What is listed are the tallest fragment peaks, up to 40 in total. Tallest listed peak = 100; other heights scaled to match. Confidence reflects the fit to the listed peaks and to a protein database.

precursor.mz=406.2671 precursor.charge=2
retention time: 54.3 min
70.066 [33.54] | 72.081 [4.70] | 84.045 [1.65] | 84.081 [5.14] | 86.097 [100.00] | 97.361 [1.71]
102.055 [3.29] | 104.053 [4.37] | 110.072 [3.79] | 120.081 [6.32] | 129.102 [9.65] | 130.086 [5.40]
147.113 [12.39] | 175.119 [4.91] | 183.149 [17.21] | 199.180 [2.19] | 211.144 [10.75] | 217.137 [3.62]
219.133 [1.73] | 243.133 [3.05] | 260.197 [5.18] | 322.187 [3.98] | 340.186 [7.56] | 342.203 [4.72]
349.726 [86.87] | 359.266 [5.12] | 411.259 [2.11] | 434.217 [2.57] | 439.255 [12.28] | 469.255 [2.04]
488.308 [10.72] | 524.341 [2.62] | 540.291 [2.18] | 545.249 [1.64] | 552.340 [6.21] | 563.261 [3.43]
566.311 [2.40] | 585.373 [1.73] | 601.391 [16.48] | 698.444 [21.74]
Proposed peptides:
#1 LPLEVLK	confident, 99%
Modifications: none; Elemental formula: C39H70N8O10; Matched intensity: 88%; Backbone bonds with an ion: 6 of 6; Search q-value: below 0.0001; From protein: Purine nucleoside phosphorylase (Pden_0524, A1AZE2); Residues: 92-98; Residues the ladder does not order: none
What each peak is:
- 70.066: P immonium
- 72.081: V immonium
- 84.045: E-H2O immonium
- 84.081: K-NH3 immonium
- 86.097: L/I immonium
- 102.055: E immonium
- 129.102: y1-H2O
- 130.086: y1-NH3
- 147.113: y1
- 183.149: a2
- 211.144: b2
- 243.133: int. LE
- 260.197: y2
- 340.186: int. PLE
- 342.203: int. LEV
- 349.726: y6++
- 359.266: y3
- 439.255: int. PLEV
- 488.308: y4
- 524.341: a5
- 552.340: b5
- 601.391: y5
- 698.444: y6

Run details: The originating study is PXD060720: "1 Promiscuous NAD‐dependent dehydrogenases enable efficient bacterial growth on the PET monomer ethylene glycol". Species of origin: Paracoccus denitrificans SD1. Experimental condition: material: cells. Proteins were cut into peptides with trypsin. Instrument: Orbitrap Exploris 480, HCD.